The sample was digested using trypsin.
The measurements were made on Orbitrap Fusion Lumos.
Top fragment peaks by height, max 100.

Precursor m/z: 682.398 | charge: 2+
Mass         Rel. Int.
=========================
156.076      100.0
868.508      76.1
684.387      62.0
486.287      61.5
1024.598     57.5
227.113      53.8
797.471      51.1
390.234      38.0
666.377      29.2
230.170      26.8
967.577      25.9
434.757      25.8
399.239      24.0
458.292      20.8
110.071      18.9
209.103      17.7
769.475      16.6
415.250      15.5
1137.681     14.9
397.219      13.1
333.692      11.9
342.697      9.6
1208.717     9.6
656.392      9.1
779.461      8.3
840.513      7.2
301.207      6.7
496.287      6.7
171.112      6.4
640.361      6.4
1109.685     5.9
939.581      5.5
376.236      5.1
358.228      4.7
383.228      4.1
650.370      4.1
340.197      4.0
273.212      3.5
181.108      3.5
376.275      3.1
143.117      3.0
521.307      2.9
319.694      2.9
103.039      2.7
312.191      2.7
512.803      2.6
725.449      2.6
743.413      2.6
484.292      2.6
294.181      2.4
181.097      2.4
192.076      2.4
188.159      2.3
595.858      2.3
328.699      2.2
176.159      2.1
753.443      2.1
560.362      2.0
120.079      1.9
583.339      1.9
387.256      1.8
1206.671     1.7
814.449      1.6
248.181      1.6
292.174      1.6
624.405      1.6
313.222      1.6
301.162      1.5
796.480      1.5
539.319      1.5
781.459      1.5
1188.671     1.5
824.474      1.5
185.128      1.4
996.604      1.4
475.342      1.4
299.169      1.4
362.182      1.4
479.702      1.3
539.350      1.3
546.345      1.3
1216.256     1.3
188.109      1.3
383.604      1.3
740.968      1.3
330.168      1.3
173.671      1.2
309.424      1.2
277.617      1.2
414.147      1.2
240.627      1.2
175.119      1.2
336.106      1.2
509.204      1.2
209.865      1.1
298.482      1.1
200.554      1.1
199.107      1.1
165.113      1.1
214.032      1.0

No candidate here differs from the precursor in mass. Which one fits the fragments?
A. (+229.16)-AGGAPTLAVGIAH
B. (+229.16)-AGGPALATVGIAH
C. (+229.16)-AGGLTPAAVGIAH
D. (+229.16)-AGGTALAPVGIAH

A

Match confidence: confident
Explained peaks:
y1: 156.076
b8: 868.508
b6: 684.387
b4: 486.287
b10: 1024.598
y2: 227.113
b7: 797.471
b6-H2O: 666.377
whole tag: 230.170
b9: 967.577
a4: 458.292
immonium H: 110.071
y2-H2O: 209.103
a7: 769.475
b3: 415.250
b11: 1137.681
y4: 397.219
b12: 1208.717
a6: 656.392
b7-H2O: 779.461
a8: 840.513
b1: 301.207
y5: 496.287
int. AV: 171.112
a11: 1109.685
a9: 939.581
b2: 358.228
int. APTL: 383.228
y3: 340.197
a1: 273.212
int. AV-CO: 143.117
int. PTL: 312.191
int. PTL-H2O: 294.181
int. PT-H2O: 181.097
b5: 583.339
a3: 387.256
int. PTLAVG: 539.319
y8: 781.459
int. LA: 185.128
a10: 996.604
int. PT: 199.107